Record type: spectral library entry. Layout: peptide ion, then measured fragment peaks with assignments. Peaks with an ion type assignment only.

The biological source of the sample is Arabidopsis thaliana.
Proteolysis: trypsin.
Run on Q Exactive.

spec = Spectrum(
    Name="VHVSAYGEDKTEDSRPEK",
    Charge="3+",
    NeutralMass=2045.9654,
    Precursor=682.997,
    msms={159.0773: (2, "int SA"), 187.0715: (5, "int GE"), 209.1400: (12, "a2"), 237.1344: (45, "b2"), 318.1926: (2, "b3-H2O"), 336.2023: (15, "b3"), 373.2078: (3, "y3"), 602.7999: (3, "y10^2+"), 616.3420: (14, "y5"), 649.9717: (43, "y17^3+"), 676.9905: (3, "p-H2O^3+"), 695.8290: (8, "y12^2+"), 731.3702: (5, "y6"), 777.3502: (4, "y13^2+"), 812.8712: (4, "y14^2+"), 856.3913: (51, "y15^2+"), 860.4069: (6, "y7"), 905.9256: (100, "y16^2+"), 961.4570: (14, "y8")}
)
Assignment confidence: 99%

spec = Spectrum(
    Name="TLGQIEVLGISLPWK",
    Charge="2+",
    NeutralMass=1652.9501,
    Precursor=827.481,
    msms={147.1126: (10, "y1"), 159.0892: (11, "imm W"), 186.0872: (26, "int GQ"), 187.1432: (66, "a2"), 201.1230: (13, "int IS"), 215.1386: (41, "b2"), 243.1333: (11, "int IE"), 254.1488: (14, "b3-H2O"), 272.1584: (12, "b3"), 284.1383: (15, "int PW"), 299.1709: (18, "int LGQ"), 333.1924: (11, "y2"), 400.2181: (31, "b4"), 430.2447: (100, "y3"), 513.3022: (11, "b5"), 543.3268: (11, "y4"), 624.3335: (8, "b6-H2O"), 630.3605: (28, "y5"), 741.4088: (8, "b7"), 800.4634: (57, "y7"), 913.5477: (56, "y8"), 1012.6155: (31, "y9"), 1141.6582: (83, "y10"), 1254.7408: (57, "y11"), 1439.8232: (33, "y13")}
)
Assignment confidence: 99%

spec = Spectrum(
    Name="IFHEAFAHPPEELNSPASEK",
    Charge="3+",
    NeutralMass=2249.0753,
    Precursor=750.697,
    msms={147.1126: (7, "y1"), 233.1644: (31, "a2"), 261.1590: (10, "b2"), 267.1080: (6, "int HE"), 285.1336: (5, "int FH"), 363.1870: (7, "y3"), 398.2175: (17, "b3"), 477.2339: (5, "b8^2+"), 527.2590: (8, "b4"), 531.2787: (9, "y5"), 598.2963: (5, "b5"), 600.7885: (10, "y11^2+"), 649.3152: (100, "y12^2+"), 663.9790: (82, "y18^3+"), 703.3256: (6, "b12^2+"), 713.0023: (17, "y19^3+"), 717.8489: (5, "y13^2+"), 744.6890: (8, "p-H2O^3+"), 816.3951: (15, "b7"), 862.4158: (19, "y16^2+"), 917.9373: (7, "y17-H2O^2+"), 926.9396: (30, "y17^2+"), 953.4512: (13, "b8"), 995.4655: (22, "y18^2+"), 1200.5673: (21, "y11"), 1297.6222: (37, "y12")}
)
Assignment confidence: 99%